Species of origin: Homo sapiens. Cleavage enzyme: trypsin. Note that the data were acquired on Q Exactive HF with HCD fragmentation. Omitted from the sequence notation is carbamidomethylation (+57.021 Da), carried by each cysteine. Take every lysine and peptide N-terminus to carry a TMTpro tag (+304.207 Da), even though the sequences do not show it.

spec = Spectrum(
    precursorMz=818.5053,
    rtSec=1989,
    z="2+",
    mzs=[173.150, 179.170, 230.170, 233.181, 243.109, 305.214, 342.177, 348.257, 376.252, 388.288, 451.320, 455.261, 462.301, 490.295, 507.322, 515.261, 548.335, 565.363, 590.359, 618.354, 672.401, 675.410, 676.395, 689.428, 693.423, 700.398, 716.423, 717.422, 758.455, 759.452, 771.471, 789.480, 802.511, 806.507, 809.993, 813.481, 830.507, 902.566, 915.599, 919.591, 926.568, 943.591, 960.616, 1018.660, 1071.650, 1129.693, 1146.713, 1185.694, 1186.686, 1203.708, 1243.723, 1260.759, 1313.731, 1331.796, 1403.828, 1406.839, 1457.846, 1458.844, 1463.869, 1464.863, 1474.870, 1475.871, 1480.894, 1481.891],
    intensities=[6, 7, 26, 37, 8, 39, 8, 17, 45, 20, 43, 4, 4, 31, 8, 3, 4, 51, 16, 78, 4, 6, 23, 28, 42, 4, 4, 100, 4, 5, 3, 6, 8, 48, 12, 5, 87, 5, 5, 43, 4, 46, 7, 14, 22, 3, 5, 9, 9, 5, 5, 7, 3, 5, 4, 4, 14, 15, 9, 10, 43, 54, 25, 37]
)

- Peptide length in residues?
  Number of residues: 9.

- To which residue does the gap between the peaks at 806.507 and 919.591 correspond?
  Gap of 113.084 observed, consistent with residue mass 113.084 for leucine or isoleucine (L/I).

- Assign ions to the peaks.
  451.320 y1
565.363 y2
693.423 y3
806.507 y4
919.591 y5
1018.660 y6
1146.713 y7
1260.759 y8
376.252 b1
490.295 b2
618.354 b3
717.422 b4
830.507 b5
943.591 b6
1071.650 b7
1185.694 b8
548.335 y2-NH3
675.410 y3-H2O
676.395 y3-NH3
789.480 y4-NH3
902.566 y5-NH3
1129.693 y7-NH3
700.398 b4-NH3
813.481 b5-NH3
926.568 b6-NH3
348.257 a1
462.301 a2
590.359 a3
689.428 a4
802.511 a5
915.599 a6
809.993 prec-NH3++
243.109 internal NQ
342.177 internal NQV
455.261 internal NQVL
305.214 cleaved tag

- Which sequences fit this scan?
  {"ANQVLLQNK": "99%"}

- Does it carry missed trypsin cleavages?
  Count: 0.

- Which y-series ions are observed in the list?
  y1, y2, y3, y4, y5, y6, y7 and y8.

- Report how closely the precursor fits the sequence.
  Calculation gives m/z 818.5055, hence an error of -0.3 ppm.